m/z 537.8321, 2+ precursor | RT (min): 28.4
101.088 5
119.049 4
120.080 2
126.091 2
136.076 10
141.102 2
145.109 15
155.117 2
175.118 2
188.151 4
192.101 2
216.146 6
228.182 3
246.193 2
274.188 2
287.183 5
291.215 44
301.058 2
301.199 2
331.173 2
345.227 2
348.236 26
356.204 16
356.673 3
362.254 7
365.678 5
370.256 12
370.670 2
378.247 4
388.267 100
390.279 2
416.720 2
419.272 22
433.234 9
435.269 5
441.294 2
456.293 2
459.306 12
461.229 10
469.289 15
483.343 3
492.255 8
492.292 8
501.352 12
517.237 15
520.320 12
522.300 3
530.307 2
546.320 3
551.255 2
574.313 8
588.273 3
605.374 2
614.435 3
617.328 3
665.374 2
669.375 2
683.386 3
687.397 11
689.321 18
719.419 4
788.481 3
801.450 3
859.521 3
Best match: (itraq4)-AAC(pam)LLPK(itraq4)
Match confidence: 90%
Alternatives: nothing close
Formula: C43[13C]6H87N11[15N]2O11S | Precursor error: -1.3 ppm | Explained intensity: 49% | Taxon: Homo sapiens | Precursor neutral mass: 1073.650 Da
Identified fragments:
101.088 5 none
119.049 4 none
120.080 2 none
126.091 2 none
136.076 10 none
141.102 2 none
145.109 15 intact tag
155.117 2 none
175.118 2 none
188.151 4 a1
192.101 2 none
216.146 6 b1
228.182 3 none
246.193 2 none
274.188 2 y1-NH3
287.183 5 b2
291.215 44 y1
301.058 2 none
301.199 2 none
331.173 2 none
345.227 2 none
348.236 26 none
356.204 16 none
356.673 3 none
362.254 7 none
365.678 5 none
370.256 12 y2-H2O
370.670 2 none
378.247 4 none
388.267 100 y2
390.279 2 none
416.720 2 none
419.272 22 none
433.234 9 a3
435.269 5 none
441.294 2 none
456.293 2 none
459.306 12 none
461.229 10 b3
469.289 15 none
483.343 3 y3-H2O
492.255 8 none
492.292 8 none
501.352 12 y3
517.237 15 none
520.320 12 none
522.300 3 none
530.307 2 none
546.320 3 a4
551.255 2 none
574.313 8 b4
588.273 3 none
605.374 2 none
614.435 3 y4
617.328 3 none
665.374 2 none
669.375 2 none
683.386 3 none
687.397 11 b5
689.321 18 none
719.419 4 none
788.481 3 y5
801.450 3 none
859.521 3 y6

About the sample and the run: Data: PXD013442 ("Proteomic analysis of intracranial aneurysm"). Sample origin: Homo sapiens. Pooled tissue disrupted in liquid nitrogen, lysed in 0.5% SDS/100 mM TEAB, BCA assay; serum pooled and depleted with MARS-14 column; iTRAQ labelling; LC-MS/MS on LTQ Orbitrap. Recorded for this sample: material: brain vessel tissue; groups in itraq mix: control and three intracranial aneurysm subgroups (pooled). Cleavage enzyme: trypsin. MS2 spectra: HCD, acquired on LTQ Orbitrap.